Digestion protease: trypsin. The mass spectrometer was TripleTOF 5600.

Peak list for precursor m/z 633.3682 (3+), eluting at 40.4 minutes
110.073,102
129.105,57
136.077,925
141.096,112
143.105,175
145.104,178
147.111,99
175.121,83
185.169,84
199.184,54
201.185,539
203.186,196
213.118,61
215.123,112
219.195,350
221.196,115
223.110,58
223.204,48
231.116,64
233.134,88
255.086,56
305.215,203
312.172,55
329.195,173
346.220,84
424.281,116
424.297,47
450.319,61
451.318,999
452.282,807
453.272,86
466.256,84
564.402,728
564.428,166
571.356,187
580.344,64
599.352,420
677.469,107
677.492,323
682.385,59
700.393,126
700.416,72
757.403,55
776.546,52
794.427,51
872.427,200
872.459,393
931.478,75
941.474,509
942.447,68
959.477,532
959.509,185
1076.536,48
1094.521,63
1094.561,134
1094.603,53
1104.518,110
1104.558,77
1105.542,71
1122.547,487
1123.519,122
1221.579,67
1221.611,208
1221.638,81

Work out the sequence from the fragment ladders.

Precursor m/z 633.3682, charge 3+, neutral mass 1897.083 Da.

Beginning at water plus a proton (19.018), read the y ions from the C-terminus:
y1 451.318: +432.300 = K(+304.21)
y2 564.402: +113.084 = L/I
y3 677.492: +113.090 = L/I
y4 776.546: +99.054 = V
Last y ion to MH+: 1121.54 = an unassigned stretch

Reading the b ions from the N-terminus, with a proton (1.007) as the start:
b1 452.282: +451.275 = F with the terminal +304.21
b2 599.352: +147.070 = F
b3 700.393: +101.041 = T
b5 872.459: +172.066 = perhaps A + T, or D + G (order unknown)
b6 959.477: +87.018 = S
b7 1122.547: +163.070 = Y
b8 1221.611: +99.064 = V
From the last b ion to the whole peptide (MH+, less water): 658.47 = an unassigned stretch

So far the sequence reads (+304.21)-FFT[gap 172.066]SYVLLK(+304.21), with masses in place of the unread parts. Leu and Ile weigh the same, so both are written L.

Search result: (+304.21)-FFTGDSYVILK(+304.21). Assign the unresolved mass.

- GD: calculated 172.048, observed 172.066
Total: 1897.081 Da calculated, 1897.083 Da from the precursor.

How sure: 0.99
Annotation:
136.08: imm. Y
305.22: cleaved tag
424.28: a1
451.32: y1
452.28: b1
564.40: y2
571.36: a2
599.35: b2
677.49: y3
682.39: b3-H2O
700.39: b3
776.55: y4
872.46: b5
931.48: a6
941.47: b6-H2O
959.48: b6
1104.52: b7-H2O
1122.55: b7
1221.61: b8